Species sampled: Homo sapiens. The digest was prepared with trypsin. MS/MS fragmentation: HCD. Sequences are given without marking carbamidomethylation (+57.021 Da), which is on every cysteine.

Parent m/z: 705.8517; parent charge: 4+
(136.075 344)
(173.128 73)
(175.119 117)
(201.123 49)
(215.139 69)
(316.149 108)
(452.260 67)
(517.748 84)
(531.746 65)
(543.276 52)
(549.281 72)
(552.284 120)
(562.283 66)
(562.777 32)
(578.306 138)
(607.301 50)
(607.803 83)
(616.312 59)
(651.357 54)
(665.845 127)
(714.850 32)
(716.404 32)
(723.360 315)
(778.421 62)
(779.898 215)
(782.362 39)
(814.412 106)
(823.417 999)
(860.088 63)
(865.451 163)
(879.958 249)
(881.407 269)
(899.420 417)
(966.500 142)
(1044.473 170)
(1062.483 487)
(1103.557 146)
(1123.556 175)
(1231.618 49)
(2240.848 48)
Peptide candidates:
1. ELARAQDDYISLDVQHTSSISGMKR (high)
Mods: none | Molecular formula: C118H194N36O42S | Theoretical neutral mass: 2819.3872 Da | Error: -3.4 ppm | Backbone bonds with an ion: 14 of 24 | Protein's organism: Homo sapiens
Peak assignments: y1 175.119, y5 578.306, y7 778.421, y8 865.451, y9 966.500, y10 1103.557, y10^2 552.284, y11 1231.618, y11^2 616.312, y12^2 665.845, y13^2 723.360, y14^2 779.898, y15^2 823.417, y15^3 549.281, y16^2 879.958, y23^3 860.088, b8 899.420, b9 1062.483, b9^2 531.746, y10-18^2 543.276, y11-18^2 607.301, y11-17^2 607.803, y13-17^2 714.850, y15-18^2 814.412, b4-18 452.260, b6-18 651.357, b8-18 881.407, b9-18 1044.473, a2 215.139, internal IS-28 173.128, internal IS 201.123, internal SLD 316.149, Imm-Y 136.075